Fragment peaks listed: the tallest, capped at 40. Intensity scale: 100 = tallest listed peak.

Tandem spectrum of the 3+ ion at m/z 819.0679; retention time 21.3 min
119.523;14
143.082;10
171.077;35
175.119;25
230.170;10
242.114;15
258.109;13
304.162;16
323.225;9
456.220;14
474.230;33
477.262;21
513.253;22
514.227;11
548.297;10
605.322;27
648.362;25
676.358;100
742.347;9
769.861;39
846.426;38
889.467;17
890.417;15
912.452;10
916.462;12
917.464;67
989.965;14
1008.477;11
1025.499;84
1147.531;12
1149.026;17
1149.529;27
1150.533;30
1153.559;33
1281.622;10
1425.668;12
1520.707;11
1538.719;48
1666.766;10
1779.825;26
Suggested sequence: (+304.21)-GDAGAP(+15.99)GAPGSQGAPGLQGMPGER
Confidence: 40%
Observed mass: 2454.182 Da
Annotated peaks:
143.082  internal P(+15.99)G-CO
171.077  internal P(+15.99)G
175.119  y1
242.114  internal GAP(+15.99)
304.162  y2
477.262  b2
548.297  b3
605.322  b4
648.362  a5
676.358  b5
769.861  y16^2+
846.426  b7
889.467  a8
890.417  y19^2+
917.464  b8
989.965  y22^2+
1520.707  y16-H2O
1538.719  y16
1666.766  y18
1779.825  y19

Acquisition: organism=Homo sapiens. The sample: material: aortic valve leaflet; extract: guanidine HCl extract, glycopeptide enriched (HILIC-Z); multiplexed groups: control valve, noncalcified and calcified regions of diseased valve, pooled reference. Proteolysis: trypsin. Fragment spectra were generated by HCD and measured on Orbitrap Ascend.